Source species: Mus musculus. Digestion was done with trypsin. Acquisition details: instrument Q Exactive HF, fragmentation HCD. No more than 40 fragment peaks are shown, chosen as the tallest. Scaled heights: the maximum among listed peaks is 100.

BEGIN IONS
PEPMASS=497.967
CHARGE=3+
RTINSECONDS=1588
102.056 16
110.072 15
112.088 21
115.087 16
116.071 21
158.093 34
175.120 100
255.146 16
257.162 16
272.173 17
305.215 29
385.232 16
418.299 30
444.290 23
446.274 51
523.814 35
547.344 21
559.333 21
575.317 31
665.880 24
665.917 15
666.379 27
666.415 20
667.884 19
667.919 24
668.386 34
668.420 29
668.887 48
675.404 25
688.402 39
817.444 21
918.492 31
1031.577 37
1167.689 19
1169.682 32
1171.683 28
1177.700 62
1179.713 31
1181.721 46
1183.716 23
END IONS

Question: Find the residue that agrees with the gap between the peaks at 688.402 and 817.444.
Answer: Difference 129.042, in line with glutamate (E) (residue mass 129.043).

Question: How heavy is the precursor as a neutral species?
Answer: In daltons, 1490.879, from (m/z − 1.00728) × 3.

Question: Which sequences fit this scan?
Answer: (+304.21)-RLTELEATVR
How sure: 0.99
Other contenders: n/a

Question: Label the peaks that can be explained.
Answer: {"102.056": "immonium E", "112.088": "immonium R-NH3", "158.093": "y1-NH3", "175.120": "y1", "257.162": "y2-NH3", "305.215": "intact tag", "446.274": "y4", "523.814": "b6 2+", "559.333": "b7 2+", "575.317": "y5", "688.402": "y6", "817.444": "y7", "918.492": "y8", "1031.577": "y9"}

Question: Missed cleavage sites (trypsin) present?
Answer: Missed sites: 1, after R1.

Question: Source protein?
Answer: Dynactin subunit 2 (Dctn2, Q99KJ8), residues 231 to 240.